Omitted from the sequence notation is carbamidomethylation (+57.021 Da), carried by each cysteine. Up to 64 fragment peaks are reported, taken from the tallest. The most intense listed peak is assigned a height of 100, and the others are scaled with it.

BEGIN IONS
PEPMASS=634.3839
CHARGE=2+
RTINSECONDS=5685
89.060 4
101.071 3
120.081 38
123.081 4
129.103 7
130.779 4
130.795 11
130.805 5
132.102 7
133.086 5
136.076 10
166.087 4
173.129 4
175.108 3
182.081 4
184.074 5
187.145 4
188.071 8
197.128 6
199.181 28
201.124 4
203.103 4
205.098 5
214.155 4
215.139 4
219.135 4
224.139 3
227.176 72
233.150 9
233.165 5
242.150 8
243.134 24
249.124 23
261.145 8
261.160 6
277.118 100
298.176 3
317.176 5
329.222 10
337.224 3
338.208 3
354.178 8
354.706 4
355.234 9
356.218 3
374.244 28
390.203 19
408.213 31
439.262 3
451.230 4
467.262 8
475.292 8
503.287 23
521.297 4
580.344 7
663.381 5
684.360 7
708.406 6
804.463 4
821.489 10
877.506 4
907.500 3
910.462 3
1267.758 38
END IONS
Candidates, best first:
  QLIPQQLLTTL | 0.90
Calculated mass: 1266.7547 Da | Error: -1.2 ppm | Observed mass: 1266.753 Da
Assignments:
101.071 a(1)
132.102 y(1)
214.155 a(2)
215.139 y(2)-H2O
224.139 b(2)-H2O
233.150 y(2)
242.150 b(2)
337.224 b(3)-H2O
338.208 b(3)-NH3
355.234 b(3)
580.344 b(5)
708.406 b(6)
804.463 b(7)-NH3
821.489 b(7)
1267.758 precursor

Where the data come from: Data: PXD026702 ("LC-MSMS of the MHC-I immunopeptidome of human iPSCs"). Material from Homo sapiens was analysed. Recorded for this sample: strain: Fibro-iPSC; material: cells; treatment: interferon gamma; dose: 40 ng/mL; time: 72 hours; extract: MHC class I immunoprecipitation (W6/32). Peptides analyzed as is, no protease digest. For these measurements the instrument was Q Exactive HF.